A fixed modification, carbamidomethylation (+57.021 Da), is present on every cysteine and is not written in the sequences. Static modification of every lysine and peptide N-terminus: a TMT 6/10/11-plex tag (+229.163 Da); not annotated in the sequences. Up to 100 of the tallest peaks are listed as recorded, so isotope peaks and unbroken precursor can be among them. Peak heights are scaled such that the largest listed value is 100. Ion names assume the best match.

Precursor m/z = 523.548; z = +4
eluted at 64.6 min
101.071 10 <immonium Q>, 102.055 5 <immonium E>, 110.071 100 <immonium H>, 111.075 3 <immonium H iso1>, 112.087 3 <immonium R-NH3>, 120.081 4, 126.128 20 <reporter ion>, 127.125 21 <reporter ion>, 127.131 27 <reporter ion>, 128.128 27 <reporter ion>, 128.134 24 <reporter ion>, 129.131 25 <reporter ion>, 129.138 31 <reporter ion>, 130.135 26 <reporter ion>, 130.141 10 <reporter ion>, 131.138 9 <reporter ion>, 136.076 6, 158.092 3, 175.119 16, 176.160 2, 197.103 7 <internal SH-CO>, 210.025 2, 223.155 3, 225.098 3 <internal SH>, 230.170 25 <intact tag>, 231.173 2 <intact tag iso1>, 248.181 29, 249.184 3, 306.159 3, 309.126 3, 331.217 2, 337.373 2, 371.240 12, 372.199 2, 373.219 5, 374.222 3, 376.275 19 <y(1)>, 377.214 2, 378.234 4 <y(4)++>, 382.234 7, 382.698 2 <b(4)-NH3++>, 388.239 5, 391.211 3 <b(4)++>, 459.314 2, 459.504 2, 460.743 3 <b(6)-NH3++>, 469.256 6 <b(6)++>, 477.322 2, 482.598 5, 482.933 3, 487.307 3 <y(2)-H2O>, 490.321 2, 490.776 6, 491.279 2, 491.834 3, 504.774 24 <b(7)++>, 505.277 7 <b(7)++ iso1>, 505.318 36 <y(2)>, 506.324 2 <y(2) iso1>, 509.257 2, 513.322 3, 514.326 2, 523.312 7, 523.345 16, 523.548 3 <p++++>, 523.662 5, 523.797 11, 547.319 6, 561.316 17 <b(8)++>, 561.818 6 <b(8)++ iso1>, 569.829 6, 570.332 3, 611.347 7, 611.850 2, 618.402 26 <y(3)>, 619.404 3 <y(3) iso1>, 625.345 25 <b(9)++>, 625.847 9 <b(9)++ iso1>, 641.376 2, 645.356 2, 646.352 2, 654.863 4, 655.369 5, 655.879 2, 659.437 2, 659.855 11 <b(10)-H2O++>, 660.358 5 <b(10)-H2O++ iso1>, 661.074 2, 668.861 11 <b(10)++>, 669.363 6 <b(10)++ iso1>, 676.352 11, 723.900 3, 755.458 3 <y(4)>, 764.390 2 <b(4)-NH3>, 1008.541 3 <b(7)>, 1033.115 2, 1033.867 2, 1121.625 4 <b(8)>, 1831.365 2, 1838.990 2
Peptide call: HREEVGALQSHIEK
Match probability: 99%
Mods: only the fixed ones; Molecular formula: C85[13C]8H153N25[15N]2O27; Intensity explained: 70%; Backbone bonds with an ion: 9 of 13; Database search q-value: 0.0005; Protein match: GRIP and coiled-coil domain-containing protein 1 (Gcc1, Q9D4H2); Location: 698-711; Order not fixed by the main ion series: H1-E4, V5-G6

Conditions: Sample origin: Mus musculus. Sample details: material: primary lung fibroblasts; tmt channels: control, hypoosmotic, hyperosmotic, low temperature, high temperature (duplicates) mixed in one run. Digested with trypsin. Measured on Q Exactive (HCD).